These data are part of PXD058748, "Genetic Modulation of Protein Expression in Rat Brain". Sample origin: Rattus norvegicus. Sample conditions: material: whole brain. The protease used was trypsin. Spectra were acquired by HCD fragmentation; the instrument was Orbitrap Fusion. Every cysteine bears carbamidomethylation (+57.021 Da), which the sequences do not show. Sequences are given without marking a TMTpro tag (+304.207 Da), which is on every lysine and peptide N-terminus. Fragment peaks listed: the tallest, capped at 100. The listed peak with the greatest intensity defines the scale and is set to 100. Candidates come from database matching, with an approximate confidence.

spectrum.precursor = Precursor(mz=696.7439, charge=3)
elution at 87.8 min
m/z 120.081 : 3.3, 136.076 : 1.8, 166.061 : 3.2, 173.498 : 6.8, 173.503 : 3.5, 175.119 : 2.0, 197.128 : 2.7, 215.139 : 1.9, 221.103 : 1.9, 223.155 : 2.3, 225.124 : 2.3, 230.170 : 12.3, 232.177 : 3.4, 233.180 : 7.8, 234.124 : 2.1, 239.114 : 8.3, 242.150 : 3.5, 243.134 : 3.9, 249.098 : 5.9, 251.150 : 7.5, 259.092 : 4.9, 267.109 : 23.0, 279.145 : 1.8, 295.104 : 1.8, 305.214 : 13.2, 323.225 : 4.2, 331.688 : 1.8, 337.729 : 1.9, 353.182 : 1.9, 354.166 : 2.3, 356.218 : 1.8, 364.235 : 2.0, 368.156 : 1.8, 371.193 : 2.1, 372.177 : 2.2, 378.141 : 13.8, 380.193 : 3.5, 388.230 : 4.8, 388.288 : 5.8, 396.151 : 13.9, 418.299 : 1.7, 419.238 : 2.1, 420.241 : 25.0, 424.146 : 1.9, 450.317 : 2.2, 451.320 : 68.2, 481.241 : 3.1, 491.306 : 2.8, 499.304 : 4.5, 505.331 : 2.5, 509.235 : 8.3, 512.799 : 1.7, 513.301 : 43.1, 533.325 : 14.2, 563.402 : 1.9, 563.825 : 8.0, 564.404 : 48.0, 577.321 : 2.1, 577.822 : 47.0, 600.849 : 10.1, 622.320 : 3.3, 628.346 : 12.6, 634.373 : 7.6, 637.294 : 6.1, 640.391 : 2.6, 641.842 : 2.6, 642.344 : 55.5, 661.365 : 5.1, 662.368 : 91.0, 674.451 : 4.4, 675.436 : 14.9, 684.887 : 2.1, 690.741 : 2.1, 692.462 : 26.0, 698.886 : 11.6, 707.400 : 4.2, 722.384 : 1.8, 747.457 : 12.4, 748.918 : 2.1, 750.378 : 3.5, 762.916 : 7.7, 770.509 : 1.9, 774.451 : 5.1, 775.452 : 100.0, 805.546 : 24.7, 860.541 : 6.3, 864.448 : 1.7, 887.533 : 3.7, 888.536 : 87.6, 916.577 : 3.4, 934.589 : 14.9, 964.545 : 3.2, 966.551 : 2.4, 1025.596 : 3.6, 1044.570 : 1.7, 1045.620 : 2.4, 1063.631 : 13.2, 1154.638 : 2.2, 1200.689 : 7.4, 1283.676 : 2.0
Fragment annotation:
m/z 451.32: y1
m/z 564.40: y2
m/z 692.46: y3
m/z 805.55: y4
m/z 934.59: y5
m/z 1063.63: y6
m/z 1200.69: y7
m/z 600.85: y7(2+)
m/z 420.24: b1
m/z 533.33: b2
m/z 662.37: b3
m/z 775.45: b4
m/z 888.54: b5
m/z 1025.60: b6
m/z 513.30: b6(2+)
m/z 1154.64: b7
m/z 577.82: b7(2+)
m/z 1283.68: b8
m/z 642.34: b8(2+)
m/z 698.89: b9(2+)
m/z 762.92: b10(2+)
m/z 674.45: y3-H2O
m/z 675.44: y3-NH3
m/z 916.58: y5-H2O
m/z 1045.62: y6-H2O
m/z 505.33: a2
m/z 634.37: a3
m/z 747.46: a4
m/z 860.54: a5
m/z 690.74: prec-H2O(3+)
m/z 215.14: int(IE-CO)
m/z 223.16: int(IH-CO)
m/z 225.12: int(IE-H2O)
m/z 239.11: int(HE-CO)
m/z 242.15: int(LQ)
m/z 243.13: int(IE)
m/z 249.10: int(HE-H2O)
m/z 251.15: int(IH)
m/z 259.09: int(EE)
m/z 267.11: int(HE)
m/z 353.18: int(ELQ-H2O)
m/z 354.17: int(EEL-H2O)
m/z 356.22: int(IEI)
m/z 364.24: int(IIH)
m/z 371.19: int(ELQ)
m/z 372.18: int(EEL)
m/z 378.14: int(HEE-H2O)
m/z 380.19: int(IHE)
m/z 396.15: int(HEE)
m/z 509.24: int(IHEE)
m/z 305.21: intact tag
Possible sequences:
#1 DIEIIHEELQLK (almost certain)
Explained intensity: 84%
Protein: Obg-like ATPase 1 (Ola1, A0JPJ7)
Stretches of unproven order: none